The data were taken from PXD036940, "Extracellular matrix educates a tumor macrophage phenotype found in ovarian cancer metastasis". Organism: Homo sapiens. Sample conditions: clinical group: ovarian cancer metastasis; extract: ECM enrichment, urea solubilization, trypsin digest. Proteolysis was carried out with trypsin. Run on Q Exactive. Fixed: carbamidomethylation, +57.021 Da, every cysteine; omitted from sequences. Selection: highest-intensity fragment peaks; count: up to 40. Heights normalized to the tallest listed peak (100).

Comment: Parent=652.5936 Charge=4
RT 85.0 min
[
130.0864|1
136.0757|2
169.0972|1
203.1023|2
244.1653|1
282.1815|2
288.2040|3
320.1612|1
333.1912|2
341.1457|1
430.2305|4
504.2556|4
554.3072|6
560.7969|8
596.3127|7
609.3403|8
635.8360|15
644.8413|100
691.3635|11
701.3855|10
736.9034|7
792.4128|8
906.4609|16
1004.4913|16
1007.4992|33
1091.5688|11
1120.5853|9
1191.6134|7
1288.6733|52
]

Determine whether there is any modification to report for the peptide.
None.

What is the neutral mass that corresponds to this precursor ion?
2606.345 Da, found by subtracting 1.00728 from the m/z and multiplying the difference by 4.

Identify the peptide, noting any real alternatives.
TTPSLSGAGSYLALPALTNTHHELR, probability 99%

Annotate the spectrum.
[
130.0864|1 unassigned
136.0757|2 imm(Y)
169.0972|1 internal PA
203.1023|2 b(2)
244.1653|1 unassigned
282.1815|2 internal ALP
288.2040|3 y(2)
320.1612|1 unassigned
333.1912|2 unassigned
341.1457|1 unassigned
430.2305|4 y(11)+++
504.2556|4 y(8)++
554.3072|6 y(4)
560.7969|8 y(9)++
596.3127|7 y(10)++
609.3403|8 unassigned
635.8360|15 y(11)-H2O++
644.8413|100 y(11)++
691.3635|11 y(5)
701.3855|10 y(12)++
736.9034|7 y(13)++
792.4128|8 y(6)
906.4609|16 y(7)
1004.4913|16 unassigned
1007.4992|33 y(8)
1091.5688|11 unassigned
1120.5853|9 y(9)
1191.6134|7 y(10)
1288.6733|52 y(11)
]

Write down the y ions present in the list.
y2, y4, y5, y6, y7, y8, y9, y10, y11, y12 and y13.